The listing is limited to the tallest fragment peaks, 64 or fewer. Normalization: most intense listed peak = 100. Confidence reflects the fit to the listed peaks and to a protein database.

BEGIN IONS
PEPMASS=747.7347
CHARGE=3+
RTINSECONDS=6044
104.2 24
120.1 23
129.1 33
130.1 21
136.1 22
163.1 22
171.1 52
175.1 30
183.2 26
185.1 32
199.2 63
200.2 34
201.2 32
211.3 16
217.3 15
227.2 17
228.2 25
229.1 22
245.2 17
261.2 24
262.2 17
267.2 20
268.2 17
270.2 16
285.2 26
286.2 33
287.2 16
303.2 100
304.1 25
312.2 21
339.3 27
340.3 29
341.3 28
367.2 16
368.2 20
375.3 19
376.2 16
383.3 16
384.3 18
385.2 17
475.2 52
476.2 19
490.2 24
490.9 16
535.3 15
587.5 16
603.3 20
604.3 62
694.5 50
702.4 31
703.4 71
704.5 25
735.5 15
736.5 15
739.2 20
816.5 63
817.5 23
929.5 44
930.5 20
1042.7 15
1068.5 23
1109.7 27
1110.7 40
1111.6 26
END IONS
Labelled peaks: 104.2 imm. M; 171.1 a2; 175.1 y1; 199.2 b2; 285.2 y2-H2O; 286.2 y2-NH3; 303.2 y2; 312.2 b3; 383.3 b4; 475.2 y4; 476.2 y4 13C; 490.2 b10-H2O 2+; 587.5 y10 2+; 604.3 y5; 703.4 y6; 704.5 y6 13C; 816.5 y7; 817.5 y7 13C; 929.5 y8; 930.5 y8 13C; 1042.7 y9; 1068.5 b11
Best match: VVIATDEPTAAMLLLVQ(deam)GDQR (fairly confident)
Modifications: deamidation on Q17; Formula: C97H165N25O33S; Mass error: +4.5 ppm; Explained intensity: 46%; Bond coverage: 12 of 20; Residues the ladder does not order: T5-A11, G18-D19

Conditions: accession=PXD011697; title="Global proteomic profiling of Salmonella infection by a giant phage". Source species: Salmonella phage SPN3US. Sample details: material: cells; medium: M9CA medium with glucose. Proteolysis was carried out with trypsin. Note that the instrument was Orbitrap Fusion Lumos. The fragment scans are low resolution (about ±0.5 m/z).